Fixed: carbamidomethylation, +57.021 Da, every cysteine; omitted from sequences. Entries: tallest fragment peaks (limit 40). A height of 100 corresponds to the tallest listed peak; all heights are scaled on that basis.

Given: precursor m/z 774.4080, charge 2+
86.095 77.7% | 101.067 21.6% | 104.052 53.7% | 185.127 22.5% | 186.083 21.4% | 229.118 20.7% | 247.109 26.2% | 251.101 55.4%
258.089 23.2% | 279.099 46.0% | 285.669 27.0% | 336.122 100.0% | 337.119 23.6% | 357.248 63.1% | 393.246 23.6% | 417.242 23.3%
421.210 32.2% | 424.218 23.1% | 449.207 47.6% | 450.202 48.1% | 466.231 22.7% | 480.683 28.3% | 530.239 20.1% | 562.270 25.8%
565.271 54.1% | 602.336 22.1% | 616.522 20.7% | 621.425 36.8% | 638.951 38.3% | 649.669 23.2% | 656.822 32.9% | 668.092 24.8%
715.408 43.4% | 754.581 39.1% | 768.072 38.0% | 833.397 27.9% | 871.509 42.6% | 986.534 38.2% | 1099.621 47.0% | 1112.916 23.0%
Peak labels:
b3+	336.122
Imm-L/I	86.095
y3+	357.248
a2+	251.101
Imm-M	104.052
b4+	449.207
y10+	1099.621
b2+	279.099
y6+	715.408
y8+	871.509
y9+	986.534
a4+	421.210
b8+	833.397
y5+	602.336
int. ID	229.118
Sequence: DYGLIDGVIMNPLK
Certainty: 99%
Modifications: none | Formula: C70H114N16O21S | Backbone bonds with an ion: 8 of 13 | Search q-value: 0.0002 | Protein: ATP-dependent Clp protease proteolytic subunit (L484_009738, W9QCW7)

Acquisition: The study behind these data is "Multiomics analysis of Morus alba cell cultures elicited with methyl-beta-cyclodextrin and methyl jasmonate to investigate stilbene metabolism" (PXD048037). The origin of the sample is Morus alba. Experimental condition: material: suspension culture cells; extract: total protein, phenol extraction, tryptic digest; time: 72 h. The protease here was trypsin. Instrument: 6550 iFunnel Q-TOF LC/MS (fragmentation by CID).